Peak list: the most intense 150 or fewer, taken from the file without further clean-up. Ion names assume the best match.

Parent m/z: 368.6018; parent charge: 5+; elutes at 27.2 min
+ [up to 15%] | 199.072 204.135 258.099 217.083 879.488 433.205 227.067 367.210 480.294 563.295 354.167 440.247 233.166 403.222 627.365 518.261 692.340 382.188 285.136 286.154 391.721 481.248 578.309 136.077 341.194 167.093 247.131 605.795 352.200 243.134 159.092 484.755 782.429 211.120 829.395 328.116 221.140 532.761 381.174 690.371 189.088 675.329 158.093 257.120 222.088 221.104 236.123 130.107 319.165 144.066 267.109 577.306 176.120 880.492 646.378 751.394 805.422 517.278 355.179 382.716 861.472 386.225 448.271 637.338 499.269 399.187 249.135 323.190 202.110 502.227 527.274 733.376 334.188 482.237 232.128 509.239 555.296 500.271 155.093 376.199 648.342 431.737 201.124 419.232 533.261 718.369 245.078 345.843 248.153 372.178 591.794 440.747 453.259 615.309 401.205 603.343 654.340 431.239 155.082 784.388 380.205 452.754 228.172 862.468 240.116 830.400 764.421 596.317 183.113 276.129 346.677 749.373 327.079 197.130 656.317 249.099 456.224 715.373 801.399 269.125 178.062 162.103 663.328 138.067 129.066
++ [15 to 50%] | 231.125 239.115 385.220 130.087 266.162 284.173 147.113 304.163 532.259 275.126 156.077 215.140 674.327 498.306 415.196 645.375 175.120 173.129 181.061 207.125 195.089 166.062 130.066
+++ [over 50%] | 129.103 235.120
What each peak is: y1 +K 147.113, y2 +H 284.173, y3 +T 385.220, y4 +L 498.306, y5 +F 645.375, y5(2+) 323.190, y6 +H 782.429, y6(2+) 391.721, y7 +P 879.488, y7(2+) 440.247, y9(2+) +HH 577.306, b2 +LE 243.134, y1-H2O 129.103, y1-NH3 130.087, y2-H2O 266.162, y3-H2O 367.210, y4-H2O 480.294, y5-H2O 627.365, y6-H2O 764.421, y6-H2O(2+) 382.716, y7-H2O 861.472, y7-H2O(2+) 431.239, y7-NH3(2+) 431.737, b7-H2O 805.422, a2 215.140, internal LTH-H2O 334.188, internal LTH 352.200, internal HHP 372.178, internal PHF 382.188, internal KHH 403.222, internal HFLT 499.269, internal KHHP 500.271, internal HHPH 509.239, internal PHFLT 596.317, internal PHFLTH 733.376, y1-H2O+i 130.107, y3+i 386.225, y7(2+)+i 440.747, y5+i 646.378, y7-H2O+i 862.468, y7+i 880.492
Top hit: LEDTVKHHPHFLTHK
ID confidence: confident, 99%
PTMs: none
Theoretical neutral mass: 1837.9588 Da
Precursor error: +7.5 ppm
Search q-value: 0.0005
Taxon: Homo sapiens
Observed mass: 1837.973 Da
Residues the ladder does not order: L1-E2, D3-K6

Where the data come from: Sample from Homo sapiens. Experimental condition: material: primary hepatic stellate cells; treatment: vehicle (PBS); time: 1 h; extract: anti-His tag co-immunoprecipitation. The peptides come from proteins digested with trypsin. Precursors were fragmented using HCD; instrument: Orbitrap Fusion.